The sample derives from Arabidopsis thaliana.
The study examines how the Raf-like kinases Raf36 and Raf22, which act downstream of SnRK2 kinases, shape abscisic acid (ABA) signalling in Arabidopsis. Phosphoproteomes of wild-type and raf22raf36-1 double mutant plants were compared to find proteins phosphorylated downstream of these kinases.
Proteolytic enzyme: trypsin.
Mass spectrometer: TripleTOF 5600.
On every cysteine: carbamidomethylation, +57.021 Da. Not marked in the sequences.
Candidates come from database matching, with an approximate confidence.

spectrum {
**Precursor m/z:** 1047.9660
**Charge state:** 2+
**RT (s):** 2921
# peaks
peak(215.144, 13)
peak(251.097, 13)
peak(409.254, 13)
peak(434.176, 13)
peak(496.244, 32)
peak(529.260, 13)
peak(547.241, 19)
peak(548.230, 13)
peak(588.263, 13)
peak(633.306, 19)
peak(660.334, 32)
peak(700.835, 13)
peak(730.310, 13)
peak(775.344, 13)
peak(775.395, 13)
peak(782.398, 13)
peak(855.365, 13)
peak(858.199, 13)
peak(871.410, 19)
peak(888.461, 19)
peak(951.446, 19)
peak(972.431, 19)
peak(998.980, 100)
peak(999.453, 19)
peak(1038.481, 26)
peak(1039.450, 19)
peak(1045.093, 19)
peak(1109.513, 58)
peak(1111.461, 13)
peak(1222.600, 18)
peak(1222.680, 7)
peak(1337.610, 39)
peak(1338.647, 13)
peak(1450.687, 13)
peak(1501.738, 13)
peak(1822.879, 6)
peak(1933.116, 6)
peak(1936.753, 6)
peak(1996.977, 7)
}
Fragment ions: 251.097 -> b2, 434.176 -> b4-H3PO4, 496.244 -> y4, 547.241 -> b5-H3PO4, 633.306 -> y5, 660.334 -> b6-H3PO4, 775.344 -> b7-H3PO4, 782.398 -> y14++, 888.461 -> b8-H3PO4, 951.446 -> y8, 998.980 -> parent-H3PO4++, 1038.481 -> y9, 1039.450 -> parent-NH3++, 1109.513 -> y10, 1222.600 -> y11, 1337.610 -> y12, 1450.687 -> y13, 1501.738 -> b14-H3PO4, 1822.879 -> b17-H3PO4
Best candidate: SYS[+79.9663]NLLDLASGNFHSFSR [75%] / S[+79.9663]YSNLLDLASGNFHSFSR [20%]
Too few site-determining ions to place the modification firmly.
Protein match: Alpha,alpha-trehalose-phosphate synthase [UDP-forming] 5 (TPS5, O23617); Residues: 5-22; Species: Arabidopsis thaliana; Measured neutral mass: 2093.917 Da